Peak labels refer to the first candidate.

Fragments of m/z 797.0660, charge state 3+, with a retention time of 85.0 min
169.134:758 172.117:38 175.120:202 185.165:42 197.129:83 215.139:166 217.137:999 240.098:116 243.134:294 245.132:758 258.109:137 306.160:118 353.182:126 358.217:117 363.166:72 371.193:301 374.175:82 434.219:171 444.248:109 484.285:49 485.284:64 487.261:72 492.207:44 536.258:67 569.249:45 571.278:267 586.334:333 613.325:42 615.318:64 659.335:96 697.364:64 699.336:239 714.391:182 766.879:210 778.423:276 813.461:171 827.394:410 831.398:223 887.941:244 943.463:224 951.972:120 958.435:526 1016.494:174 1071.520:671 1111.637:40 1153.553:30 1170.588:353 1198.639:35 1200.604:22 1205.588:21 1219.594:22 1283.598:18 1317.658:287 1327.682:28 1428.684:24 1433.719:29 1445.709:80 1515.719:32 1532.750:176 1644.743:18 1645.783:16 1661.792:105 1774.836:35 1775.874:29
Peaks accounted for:
m/z 175.12: y1+
m/z 306.16: y2+
m/z 434.22: y3+
m/z 571.28: y4+
m/z 699.34: y5+
m/z 827.39: y6+
m/z 958.44: y7+
m/z 1071.52: y8+
m/z 1170.59: y9+
m/z 1317.66: y10+
m/z 659.34: y10++
m/z 1445.71: y11+
m/z 1532.75: y12+
m/z 766.88: y12++
m/z 1661.79: y13+
m/z 831.40: y13++
m/z 887.94: y14++
m/z 951.97: y15++
m/z 1016.49: y16++
m/z 245.13: b2+
m/z 358.22: b3+
m/z 487.26: b4+
m/z 615.32: b5+
m/z 1219.59: b10+
m/z 1153.55: y9-NH3+
m/z 1428.68: y11-NH3+
m/z 1515.72: y12-NH3+
m/z 943.46: y15-NH3++
m/z 217.14: a2+
m/z 215.14: int. LE-CO
m/z 240.10: int. EQ-H2O
m/z 243.13: int. LE
m/z 258.11: int. EQ
m/z 353.18: int. LEQ-H2O
m/z 363.17: int. SQF
m/z 371.19: int. LEQ
m/z 374.18: int. MLE
m/z 492.21: int. ESQF
Leading candidate: LMLEQLESQFVLMQQHQMR
Match probability: 0.99
Theoretical neutral mass: 2388.1752 Da; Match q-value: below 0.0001; Precursor neutral mass: 2388.176 Da

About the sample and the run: The sample comes from Mus musculus. Sample details: material: nuclear extract; extract: GFP-trap immunoprecipitate. For digestion, trypsin was used. The measurements used Q Exactive HF-X as the mass spectrometer and HCD for fragmentation.